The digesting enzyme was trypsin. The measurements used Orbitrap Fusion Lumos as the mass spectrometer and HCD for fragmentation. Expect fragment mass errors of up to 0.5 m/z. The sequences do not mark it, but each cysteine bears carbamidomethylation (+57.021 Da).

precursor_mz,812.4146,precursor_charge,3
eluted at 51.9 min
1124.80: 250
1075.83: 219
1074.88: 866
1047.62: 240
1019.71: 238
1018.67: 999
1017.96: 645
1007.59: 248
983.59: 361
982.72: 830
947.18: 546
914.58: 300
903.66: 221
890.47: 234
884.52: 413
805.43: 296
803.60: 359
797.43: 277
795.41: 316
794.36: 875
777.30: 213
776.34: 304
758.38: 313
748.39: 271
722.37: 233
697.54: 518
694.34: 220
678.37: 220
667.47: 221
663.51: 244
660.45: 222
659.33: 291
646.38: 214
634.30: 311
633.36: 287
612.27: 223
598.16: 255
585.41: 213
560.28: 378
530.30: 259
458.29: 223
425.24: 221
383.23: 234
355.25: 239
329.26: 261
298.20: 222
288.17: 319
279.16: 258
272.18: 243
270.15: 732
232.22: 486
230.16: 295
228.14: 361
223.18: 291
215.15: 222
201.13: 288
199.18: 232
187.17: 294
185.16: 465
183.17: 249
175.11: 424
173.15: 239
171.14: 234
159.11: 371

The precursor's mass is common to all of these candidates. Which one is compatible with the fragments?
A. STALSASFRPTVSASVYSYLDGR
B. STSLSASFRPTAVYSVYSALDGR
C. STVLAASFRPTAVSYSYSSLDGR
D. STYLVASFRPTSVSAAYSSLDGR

Answer: C
Tally of matched b and y ions: 7 for A, 4 for B, 15 for C and 7 for D.

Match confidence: very strong, 99%
Annotated peaks: 175.11: y1 | 232.22: y2 | 634.30: y6 | 797.43: y7 | 884.52: y8 | 1047.62: y9 | 903.66: y16^2 | 947.18: y17^2 | 982.72: y18^2 | 1017.96: y19^2 | 1074.88: y20^2 | 288.17: b3 | 776.34: b15^2 | 215.15: y2-NH3 | 530.30: y5-NH3 | 171.14: b2-H2O | 270.15: b3-H2O | 383.23: b4-H2O | 612.27: b7-H2O